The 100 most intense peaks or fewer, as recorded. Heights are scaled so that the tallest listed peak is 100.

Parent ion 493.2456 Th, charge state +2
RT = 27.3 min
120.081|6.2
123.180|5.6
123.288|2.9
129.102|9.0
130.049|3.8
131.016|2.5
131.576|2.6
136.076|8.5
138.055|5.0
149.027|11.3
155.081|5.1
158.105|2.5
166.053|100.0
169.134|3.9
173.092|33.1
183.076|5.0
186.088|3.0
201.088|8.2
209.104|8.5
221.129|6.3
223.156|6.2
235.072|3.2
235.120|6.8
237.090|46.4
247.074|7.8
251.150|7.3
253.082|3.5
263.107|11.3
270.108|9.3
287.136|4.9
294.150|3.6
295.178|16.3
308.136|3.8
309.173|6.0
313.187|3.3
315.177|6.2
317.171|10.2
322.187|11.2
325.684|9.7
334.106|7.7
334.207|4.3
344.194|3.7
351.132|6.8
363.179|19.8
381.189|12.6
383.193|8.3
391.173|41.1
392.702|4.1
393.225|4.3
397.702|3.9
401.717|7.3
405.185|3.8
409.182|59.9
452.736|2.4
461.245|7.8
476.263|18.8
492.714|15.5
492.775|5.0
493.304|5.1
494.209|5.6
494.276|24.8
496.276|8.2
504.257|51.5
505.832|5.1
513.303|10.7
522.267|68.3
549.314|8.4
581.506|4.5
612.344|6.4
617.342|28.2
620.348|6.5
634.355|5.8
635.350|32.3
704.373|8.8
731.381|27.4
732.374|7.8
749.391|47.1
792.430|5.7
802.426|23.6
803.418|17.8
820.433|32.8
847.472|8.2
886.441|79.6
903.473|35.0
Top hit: EAAHIINAM[+15.9949]
Chance of being right: 99%
Theoretical neutral mass: 984.4699 Da
Assignments: 166.053 [y1], 237.090 [y2], 351.132 [y3], 201.088 [b2], 409.182 [b4], 522.267 [b5], 635.350 [b6], 749.391 [b7], 820.433 [b8], 287.136 [y3-CH4SO], 334.106 [y3-NH3], 513.303 [y5-CH4SO], 183.076 [b2-H2O], 391.173 [b4-H2O], 504.257 [b5-H2O], 617.342 [b6-H2O], 309.173 [b6-H2O 2+], 731.381 [b7-H2O], 802.426 [b8-H2O], 401.717 [b8-H2O 2+], 173.092 [a2], 381.189 [a4], 494.276 [a5], 461.245 [parent-CH4SO 2+], 186.088 [internal NA], 209.104 [internal AH], 223.156 [internal HI-CO], 251.150 [internal HI], 322.187 [internal AHI], 393.225 [internal AAHI]

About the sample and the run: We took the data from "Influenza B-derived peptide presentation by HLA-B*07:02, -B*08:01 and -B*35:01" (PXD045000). The sample was sourced from Homo sapiens. Sample conditions: strain: C1R.B*35:01; material: B-lymphoblastoid cells; genotype: transfected with HLA-B*35:01; treatment: uninfected; extract: HLA class I peptides immunopurified with W6/32 antibody; fraction: pool 5. Enzyme field: none; sample not digested. What were the spectra measured on? Q Exactive.